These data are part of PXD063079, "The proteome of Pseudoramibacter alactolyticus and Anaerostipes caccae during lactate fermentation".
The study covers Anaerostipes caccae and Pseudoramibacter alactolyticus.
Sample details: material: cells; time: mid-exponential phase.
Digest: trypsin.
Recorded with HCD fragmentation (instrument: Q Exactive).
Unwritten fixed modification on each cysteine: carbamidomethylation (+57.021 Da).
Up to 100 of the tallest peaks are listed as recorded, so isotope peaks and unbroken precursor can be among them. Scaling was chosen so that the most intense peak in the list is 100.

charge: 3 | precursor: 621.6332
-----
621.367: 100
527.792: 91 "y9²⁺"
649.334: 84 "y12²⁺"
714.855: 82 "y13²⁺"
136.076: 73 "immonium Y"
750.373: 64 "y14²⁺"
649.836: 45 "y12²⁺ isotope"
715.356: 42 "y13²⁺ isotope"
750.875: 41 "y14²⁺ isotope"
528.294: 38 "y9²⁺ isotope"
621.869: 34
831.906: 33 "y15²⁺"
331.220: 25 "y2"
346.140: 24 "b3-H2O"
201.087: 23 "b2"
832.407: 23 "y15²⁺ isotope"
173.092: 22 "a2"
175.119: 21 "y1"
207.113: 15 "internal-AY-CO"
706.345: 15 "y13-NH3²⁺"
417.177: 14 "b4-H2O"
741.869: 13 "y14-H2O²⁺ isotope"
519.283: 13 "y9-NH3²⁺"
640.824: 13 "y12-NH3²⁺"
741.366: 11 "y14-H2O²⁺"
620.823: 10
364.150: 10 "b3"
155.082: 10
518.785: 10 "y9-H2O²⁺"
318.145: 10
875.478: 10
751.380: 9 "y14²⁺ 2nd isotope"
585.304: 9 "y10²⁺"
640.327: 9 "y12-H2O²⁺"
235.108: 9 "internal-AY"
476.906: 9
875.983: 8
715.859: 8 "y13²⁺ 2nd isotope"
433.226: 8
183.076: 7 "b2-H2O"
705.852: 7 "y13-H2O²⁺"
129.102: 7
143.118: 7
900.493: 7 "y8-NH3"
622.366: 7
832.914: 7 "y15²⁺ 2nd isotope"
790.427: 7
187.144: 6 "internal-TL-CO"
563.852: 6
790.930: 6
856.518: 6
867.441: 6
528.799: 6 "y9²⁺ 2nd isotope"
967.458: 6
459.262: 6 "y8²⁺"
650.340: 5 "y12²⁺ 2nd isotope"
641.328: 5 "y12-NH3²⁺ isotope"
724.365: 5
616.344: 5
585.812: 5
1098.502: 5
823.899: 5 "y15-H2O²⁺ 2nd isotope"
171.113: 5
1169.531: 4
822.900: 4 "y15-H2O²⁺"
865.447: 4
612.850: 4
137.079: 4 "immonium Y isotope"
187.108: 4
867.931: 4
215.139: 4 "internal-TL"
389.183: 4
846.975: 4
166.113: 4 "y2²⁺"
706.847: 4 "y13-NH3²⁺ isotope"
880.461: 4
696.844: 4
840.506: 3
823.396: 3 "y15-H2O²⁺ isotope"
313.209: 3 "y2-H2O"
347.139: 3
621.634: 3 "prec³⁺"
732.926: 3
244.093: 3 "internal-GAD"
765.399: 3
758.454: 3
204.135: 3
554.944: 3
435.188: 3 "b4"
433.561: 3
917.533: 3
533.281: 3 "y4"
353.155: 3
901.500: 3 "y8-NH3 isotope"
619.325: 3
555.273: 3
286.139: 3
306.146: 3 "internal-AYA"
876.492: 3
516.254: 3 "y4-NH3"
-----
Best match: EAYAMGADHGTLISDRR
How sure: 99%
Also possible: none found
Molecular formula: C77H123N25O27S | Precursor mass error: +2.0 ppm | Explained intensity: 74% | Taxon: Anaerostipes caccae | Neutral mass: 1861.878 Da | Order taken from the database: E1-A2, G6-A7, G10-I13, S14-D15